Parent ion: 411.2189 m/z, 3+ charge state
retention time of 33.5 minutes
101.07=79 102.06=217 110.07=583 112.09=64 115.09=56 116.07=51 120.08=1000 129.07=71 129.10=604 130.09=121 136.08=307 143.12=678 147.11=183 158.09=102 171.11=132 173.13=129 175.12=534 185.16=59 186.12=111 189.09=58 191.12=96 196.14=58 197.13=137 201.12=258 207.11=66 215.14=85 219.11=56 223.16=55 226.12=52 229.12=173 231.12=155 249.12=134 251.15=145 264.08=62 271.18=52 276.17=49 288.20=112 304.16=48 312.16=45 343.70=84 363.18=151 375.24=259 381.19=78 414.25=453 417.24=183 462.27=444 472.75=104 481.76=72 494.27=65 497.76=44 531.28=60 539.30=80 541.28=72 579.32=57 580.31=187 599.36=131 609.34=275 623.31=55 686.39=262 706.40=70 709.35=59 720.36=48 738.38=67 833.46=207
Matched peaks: 175.12 y1, 288.20 y2, 375.24 y3, 462.27 y4, 609.34 y5, 738.38 y6, 381.19 b3, 494.27 b4, 623.31 b5, 312.16 b5^2, 158.09 y1-NH3, 271.18 y2-NH3, 720.36 y6-H2O, 226.12 b2-H2O, 363.18 b3-H2O, 102.06 immonium E, 110.07 immonium H, 112.09 immonium R-NH3, 120.08 immonium F
Likeliest peptide: DKHLEFSSLR
Est. probability: 99%
Mods: none | Precursor error: -0.7 ppm | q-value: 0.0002 | Source protein: Histone acetyltransferase p300 (EP300, Q09472) | Measured neutral mass: 1230.635 Da
Further peaks fit a co-eluting peptide: GIVEFSGKPAAR, charge 3, m/z 411.23; its peaks: 171.11 b2, 414.25 y4, 599.36 y6, 686.39 y7, 833.46 y8

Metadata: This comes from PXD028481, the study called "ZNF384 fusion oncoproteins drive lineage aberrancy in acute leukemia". Origin (species): Homo sapiens. Proteolysis was carried out with trypsin. MS instrument: Q Exactive | fragmentation: HCD.